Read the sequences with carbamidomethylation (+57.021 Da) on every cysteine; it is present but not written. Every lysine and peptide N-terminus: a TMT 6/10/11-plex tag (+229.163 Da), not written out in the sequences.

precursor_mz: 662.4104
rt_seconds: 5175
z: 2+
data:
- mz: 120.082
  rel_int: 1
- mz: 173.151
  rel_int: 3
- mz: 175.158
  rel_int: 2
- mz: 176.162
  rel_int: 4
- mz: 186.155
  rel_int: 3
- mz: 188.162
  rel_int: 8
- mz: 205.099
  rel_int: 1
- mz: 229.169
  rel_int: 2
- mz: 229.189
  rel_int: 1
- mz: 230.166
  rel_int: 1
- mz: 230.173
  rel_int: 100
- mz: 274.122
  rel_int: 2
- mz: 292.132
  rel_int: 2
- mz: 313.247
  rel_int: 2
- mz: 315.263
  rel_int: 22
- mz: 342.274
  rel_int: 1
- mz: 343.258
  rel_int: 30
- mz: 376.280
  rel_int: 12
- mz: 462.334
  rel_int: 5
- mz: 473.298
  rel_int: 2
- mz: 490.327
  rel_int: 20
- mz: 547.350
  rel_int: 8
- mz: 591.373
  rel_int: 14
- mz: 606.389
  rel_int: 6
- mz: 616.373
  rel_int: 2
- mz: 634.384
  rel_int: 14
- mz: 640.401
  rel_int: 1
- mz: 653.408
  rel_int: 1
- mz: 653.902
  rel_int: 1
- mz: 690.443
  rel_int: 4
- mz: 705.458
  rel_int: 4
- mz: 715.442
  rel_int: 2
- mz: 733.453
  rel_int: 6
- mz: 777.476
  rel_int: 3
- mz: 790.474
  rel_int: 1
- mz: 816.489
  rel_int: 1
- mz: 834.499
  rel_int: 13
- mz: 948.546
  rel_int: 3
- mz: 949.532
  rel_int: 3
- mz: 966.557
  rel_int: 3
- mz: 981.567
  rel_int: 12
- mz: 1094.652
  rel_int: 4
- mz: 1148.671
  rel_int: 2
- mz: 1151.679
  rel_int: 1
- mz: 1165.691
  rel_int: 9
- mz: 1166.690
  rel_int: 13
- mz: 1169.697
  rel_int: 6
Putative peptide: LFGSVTNK 0.99
Modifications: only the fixed ones
Formula: C55[13C]8H104N12[15N]2O16
Monoisotopic mass: 1322.7964 Da
Mass error: +7.4 ppm
Explained intensity: 80%
Cleavages seen: 7 of 7
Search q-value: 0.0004
Protein match: Large ribosomal subunit protein bL9 (rplI, B8G0I9)
Species: Desulfitobacterium hafniense
Order not shown by the fragments: none
Annotation: 376.28 = y1 | 591.37 = y3 | 690.44 = y4 | 777.48 = y5 | 981.57 = y7 | 343.26 = b1 | 490.33 = b2 | 547.35 = b3 | 634.38 = b4 | 733.45 = b5 | 834.50 = b6 | 948.55 = b7 | 473.30 = y2-NH3 | 616.37 = b4-H2O | 715.44 = b5-H2O | 816.49 = b6-H2O | 315.26 = a1 | 462.33 = a2 | 606.39 = a4 | 705.46 = a5 | 653.41 = p-H2O++ | 653.90 = p-NH3++ | 205.10 = int. FG | 274.12 = int. FGS-H2O | 292.13 = int. FGS | 120.08 = immonium F | 230.17 = intact tag

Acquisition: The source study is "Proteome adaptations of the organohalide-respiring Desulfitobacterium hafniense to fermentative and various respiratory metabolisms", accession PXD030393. The sample was prepared from Desulfitobacterium hafniense DCB-2. Experimental condition: strain: DCB-2; material: cells; extract: OFF-Gel peptide fraction; fraction: 12. Digestion was done with trypsin. MS instrument: Orbitrap Fusion Lumos | fragmentation: HCD.